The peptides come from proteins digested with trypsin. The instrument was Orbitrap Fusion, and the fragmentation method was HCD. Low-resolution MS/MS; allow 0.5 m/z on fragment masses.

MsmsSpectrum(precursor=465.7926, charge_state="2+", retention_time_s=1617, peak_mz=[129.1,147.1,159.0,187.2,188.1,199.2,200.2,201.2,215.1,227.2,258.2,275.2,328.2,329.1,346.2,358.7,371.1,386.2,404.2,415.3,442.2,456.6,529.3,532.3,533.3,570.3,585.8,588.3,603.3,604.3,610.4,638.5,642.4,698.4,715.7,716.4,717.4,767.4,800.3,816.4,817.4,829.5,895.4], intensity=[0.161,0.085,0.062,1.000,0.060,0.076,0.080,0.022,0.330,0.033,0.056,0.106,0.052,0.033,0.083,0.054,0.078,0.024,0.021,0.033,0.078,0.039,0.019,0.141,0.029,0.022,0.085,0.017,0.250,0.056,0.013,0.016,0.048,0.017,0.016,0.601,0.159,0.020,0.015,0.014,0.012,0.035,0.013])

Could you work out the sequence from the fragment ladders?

Precursor (2+) at m/z 465.7926: neutral mass 929.571 Da.

Beginning at water plus a proton (19.018), read the y ions from the C-terminus:
y1 147.1: +128.1 = K/Q
y2 275.2: +128.1 = K/Q
y3 346.2: +71.0 = A
y4 532.3: +186.1 = W
y5 603.3: +71.0 = A
y6 716.4: +113.1 = L/I
y7 829.5: +113.1 = L/I
The gap from the last y ion to the whole peptide (MH+) is 101.1, which corresponds to T

The spectrum is assigned to TLLAWAKK, calculated mass 929.570 Da. These steps cannot tell L from I or K from Q.

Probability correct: 99%
Identified fragments: 147.1 y1, 275.2 y2, 346.2 y3, 532.3 y4, 603.3 y5, 716.4 y6, 358.7 y6 2+, 829.5 y7, 415.3 y7 2+, 215.1 b2, 129.1 y1-H2O, 258.2 y2-NH3, 767.4 b7-NH3, 187.2 a2, 371.1 a4, 159.0 immonium W, 533.3 y4 isotope, 604.3 y5 isotope, 717.4 y6 isotope